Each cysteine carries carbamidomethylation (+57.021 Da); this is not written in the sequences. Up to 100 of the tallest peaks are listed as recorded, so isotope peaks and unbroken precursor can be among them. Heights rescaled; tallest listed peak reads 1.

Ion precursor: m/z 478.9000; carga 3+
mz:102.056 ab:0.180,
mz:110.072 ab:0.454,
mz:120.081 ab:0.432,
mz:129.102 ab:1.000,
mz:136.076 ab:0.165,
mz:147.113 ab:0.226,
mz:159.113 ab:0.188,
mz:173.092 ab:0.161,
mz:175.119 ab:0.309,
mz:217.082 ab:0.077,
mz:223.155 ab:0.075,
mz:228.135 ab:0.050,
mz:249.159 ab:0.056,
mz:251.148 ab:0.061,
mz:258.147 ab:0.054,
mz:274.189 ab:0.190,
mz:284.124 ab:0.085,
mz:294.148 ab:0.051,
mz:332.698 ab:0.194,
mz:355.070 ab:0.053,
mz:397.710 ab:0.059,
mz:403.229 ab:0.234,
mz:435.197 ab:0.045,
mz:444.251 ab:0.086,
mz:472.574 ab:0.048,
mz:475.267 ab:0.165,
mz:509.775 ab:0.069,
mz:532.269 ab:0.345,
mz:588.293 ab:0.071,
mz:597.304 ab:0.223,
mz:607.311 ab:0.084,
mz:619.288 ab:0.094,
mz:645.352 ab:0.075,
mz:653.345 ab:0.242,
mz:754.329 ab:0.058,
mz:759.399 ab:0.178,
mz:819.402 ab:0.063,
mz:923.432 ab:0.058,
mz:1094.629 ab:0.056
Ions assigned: 175.119 (y1 +R); 274.189 (y2 +V); 403.229 (y3 +E); 532.269 (y4 +E); 645.352 (y5 +I); 759.399 (y6 +N); 444.251 (y7++ +K); 509.775 (y8++ +M); 284.124 (b3-H2O); 102.056 (a1); 173.092 (a2)
Proposed sequence: EATDMKNIEEVR (99%)
Mods: none
Formula: C58H99N17O23S
Error: -2.7 ppm
Explained intensity: 30%
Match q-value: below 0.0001
From protein: T-complex protein 1 subunit theta (cct-8, Q9N358)
Taxon: Caenorhabditis elegans
Precursor neutral mass: 1433.678 Da

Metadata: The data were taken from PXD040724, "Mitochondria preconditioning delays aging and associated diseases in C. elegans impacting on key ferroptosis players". The material is from Caenorhabditis elegans. The sample was digested using trypsin. Instrument: Q Exactive.